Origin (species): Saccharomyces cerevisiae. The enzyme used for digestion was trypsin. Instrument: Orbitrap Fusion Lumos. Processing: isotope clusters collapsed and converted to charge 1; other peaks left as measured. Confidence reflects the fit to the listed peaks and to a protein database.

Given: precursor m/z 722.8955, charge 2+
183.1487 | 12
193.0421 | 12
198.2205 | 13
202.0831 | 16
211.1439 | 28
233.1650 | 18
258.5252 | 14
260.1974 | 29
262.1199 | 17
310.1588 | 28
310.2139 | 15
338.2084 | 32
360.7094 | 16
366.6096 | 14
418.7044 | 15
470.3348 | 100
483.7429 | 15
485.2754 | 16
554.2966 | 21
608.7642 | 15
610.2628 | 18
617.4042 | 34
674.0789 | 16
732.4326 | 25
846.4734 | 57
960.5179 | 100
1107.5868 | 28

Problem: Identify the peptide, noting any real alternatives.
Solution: [Gln->pyro-Glu]-QLLFNNDFPLLK (prob. 99%)

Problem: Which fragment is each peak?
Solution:
| m/z | ion |
|---|---|
| 183.1487 | internal PL-CO |
| 211.1439 | internal PL |
| 260.1974 | y2 |
| 262.1199 | internal FN |
| 310.2139 | a3 |
| 338.2084 | b3 |
| 470.3348 | y4 |
| 485.2754 | b4 |
| 554.2966 | y9^2 |
| 617.4042 | y5 |
| 732.4326 | y6 |
| 846.4734 | y7 |
| 960.5179 | y8 |
| 1107.5868 | y9 |

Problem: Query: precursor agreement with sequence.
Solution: The m/z calculates to 722.8954, so the error is +0.2 ppm.

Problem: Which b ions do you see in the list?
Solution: b3 and b4.

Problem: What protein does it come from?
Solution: Exosome complex component RRP40 (RRP40, Q08285), residues 165 to 176.

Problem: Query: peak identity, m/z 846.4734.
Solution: m/z 846.4734 is assigned as y7, that is, the last 7 residues (NDFPLLK), charge 1+.